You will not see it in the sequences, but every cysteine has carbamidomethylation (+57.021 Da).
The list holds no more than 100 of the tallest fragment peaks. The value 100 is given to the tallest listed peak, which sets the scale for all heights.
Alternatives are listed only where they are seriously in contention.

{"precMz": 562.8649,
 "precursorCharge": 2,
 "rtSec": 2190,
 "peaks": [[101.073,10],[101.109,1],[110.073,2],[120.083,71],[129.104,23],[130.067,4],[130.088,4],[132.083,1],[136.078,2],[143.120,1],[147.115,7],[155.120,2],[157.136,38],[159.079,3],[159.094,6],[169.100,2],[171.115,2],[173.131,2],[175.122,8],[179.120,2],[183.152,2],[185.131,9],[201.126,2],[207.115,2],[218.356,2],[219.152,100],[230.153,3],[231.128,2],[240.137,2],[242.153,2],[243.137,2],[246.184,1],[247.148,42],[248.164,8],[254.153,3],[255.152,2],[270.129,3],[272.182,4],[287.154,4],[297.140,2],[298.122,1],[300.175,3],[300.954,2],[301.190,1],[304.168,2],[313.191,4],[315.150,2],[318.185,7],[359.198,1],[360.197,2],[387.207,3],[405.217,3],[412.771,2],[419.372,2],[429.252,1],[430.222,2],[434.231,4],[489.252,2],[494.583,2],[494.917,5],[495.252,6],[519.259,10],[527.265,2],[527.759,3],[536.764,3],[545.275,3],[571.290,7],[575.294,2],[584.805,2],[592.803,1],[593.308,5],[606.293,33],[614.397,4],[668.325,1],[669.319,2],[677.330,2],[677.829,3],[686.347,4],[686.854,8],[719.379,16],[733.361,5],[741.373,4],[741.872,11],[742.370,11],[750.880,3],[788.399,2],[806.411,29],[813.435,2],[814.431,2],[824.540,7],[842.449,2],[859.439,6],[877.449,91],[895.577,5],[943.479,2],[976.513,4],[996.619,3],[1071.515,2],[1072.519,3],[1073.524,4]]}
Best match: KTAPLPTVAVK
Conf.: highly likely
PTMs: none
Elemental formula: C52H93N13O14
Precursor mass error: +16.7 ppm
Protein match: DNA mismatch repair protein MutS (mutS, A0A1D2LYB1)
Species: Brochothrix thermosphacta
Stretches of unproven order: P4-L5, P6-A9
Annotation: 101.109 = a1; 129.104 = y1-H2O; 130.088 = y1-NH3; 147.115 = y1; 230.153 = b2; 246.184 = y2; 301.190 = b3; 412.771 = y8++; 614.397 = y6; 824.540 = y8; 895.577 = y9; 996.619 = y10
Looks chimeric with: AIQWLEENKHGETK [z=3] - 185.131 = b2; 248.164 = y2; 313.191 = b3; 434.231 = y4; 571.290 = y5; 813.435 = y7; 1071.515 = y9

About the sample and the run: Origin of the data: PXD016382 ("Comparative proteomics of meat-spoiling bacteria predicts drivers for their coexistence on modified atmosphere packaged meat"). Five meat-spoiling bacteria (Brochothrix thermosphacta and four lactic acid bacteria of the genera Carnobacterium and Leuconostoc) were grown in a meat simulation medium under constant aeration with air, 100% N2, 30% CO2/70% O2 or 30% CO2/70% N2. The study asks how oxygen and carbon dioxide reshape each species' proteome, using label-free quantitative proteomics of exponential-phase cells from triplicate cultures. Conditions of this sample: material: bacterial cells; medium: meat simulation medium; time: exponential growth phase. Digested with trypsin. The spectra come from Q Exactive HF-X, and fragmentation was by HCD.